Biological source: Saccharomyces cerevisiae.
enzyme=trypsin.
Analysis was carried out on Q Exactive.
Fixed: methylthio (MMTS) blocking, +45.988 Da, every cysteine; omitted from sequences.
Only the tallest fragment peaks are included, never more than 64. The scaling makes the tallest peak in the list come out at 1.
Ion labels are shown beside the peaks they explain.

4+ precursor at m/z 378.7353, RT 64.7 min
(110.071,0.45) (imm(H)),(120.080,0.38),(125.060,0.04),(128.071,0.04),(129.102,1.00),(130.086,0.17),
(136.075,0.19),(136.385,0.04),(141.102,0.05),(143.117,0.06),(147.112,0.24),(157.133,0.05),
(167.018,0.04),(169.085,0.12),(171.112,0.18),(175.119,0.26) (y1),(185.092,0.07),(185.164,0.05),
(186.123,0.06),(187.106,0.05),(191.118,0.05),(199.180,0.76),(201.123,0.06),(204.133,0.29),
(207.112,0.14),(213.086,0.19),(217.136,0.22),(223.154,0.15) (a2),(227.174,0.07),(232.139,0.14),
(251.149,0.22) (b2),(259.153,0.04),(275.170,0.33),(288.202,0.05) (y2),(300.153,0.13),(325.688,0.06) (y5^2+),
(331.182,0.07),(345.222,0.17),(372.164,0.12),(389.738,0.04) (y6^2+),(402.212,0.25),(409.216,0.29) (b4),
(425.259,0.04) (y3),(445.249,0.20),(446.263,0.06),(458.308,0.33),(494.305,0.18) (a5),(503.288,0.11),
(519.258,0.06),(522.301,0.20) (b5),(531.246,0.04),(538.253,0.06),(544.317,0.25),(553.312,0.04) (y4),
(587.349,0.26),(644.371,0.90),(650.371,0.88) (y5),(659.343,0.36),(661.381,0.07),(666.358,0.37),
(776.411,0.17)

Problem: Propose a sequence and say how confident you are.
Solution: HITGLVIKPQHIR (0.99)

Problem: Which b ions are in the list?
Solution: b2, b4 and b5.

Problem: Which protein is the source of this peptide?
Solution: Ferulic acid decarboxylase 1 (FDC1, Q03034), residues 183 to 195.

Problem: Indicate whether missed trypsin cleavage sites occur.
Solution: None were missed.

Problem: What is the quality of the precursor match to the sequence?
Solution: Error in ppm: +1.6 (calculated m/z 378.7347).